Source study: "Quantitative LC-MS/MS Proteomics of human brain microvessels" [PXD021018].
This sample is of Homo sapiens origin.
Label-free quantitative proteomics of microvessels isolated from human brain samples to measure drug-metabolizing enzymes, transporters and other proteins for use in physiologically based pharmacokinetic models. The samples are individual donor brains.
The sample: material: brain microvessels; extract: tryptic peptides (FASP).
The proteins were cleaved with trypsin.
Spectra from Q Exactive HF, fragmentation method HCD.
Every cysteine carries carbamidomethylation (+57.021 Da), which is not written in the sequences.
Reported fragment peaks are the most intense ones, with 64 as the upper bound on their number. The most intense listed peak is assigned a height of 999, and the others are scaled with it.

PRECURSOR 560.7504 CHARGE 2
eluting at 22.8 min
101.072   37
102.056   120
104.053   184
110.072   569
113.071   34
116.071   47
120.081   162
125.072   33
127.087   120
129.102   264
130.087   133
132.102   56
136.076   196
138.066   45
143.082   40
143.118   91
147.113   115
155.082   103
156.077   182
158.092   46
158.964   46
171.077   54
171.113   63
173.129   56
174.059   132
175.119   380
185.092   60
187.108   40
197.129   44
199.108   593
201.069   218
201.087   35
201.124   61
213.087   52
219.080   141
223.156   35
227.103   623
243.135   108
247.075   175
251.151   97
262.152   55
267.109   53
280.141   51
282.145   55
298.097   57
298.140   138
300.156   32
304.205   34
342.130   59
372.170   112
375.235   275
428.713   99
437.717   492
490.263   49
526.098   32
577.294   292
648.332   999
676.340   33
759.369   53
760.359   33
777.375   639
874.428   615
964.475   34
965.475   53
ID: MDPEASDLSR
Estimated probability: 0.99
Other candidates: nothing close
PTMs: none
Formula: C44H73N13O19S
Monoisotopic mass: 1119.4866 Da
Error: -0.3 ppm
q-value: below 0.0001
Peptide ends: one end was not made by the enzyme
Matched peaks:
648.332  y6
777.375  y7
227.103  int. PE
874.428  y8
199.108  int. PE-CO
437.717  y8++
175.119  y1
577.294  y5
375.235  y3
104.053  imm M
247.075  b2
219.080  a2
298.140  int. PEA
102.056  imm E
428.713  y8-H2O++
201.124  int. LS
185.092  int. DP-CO
342.130  int. DPE
173.129  int. LS-CO
262.152  y2
759.369  y7-H2O
213.087  int. DP
490.263  y4
158.092  y1-NH3
201.087  int. EA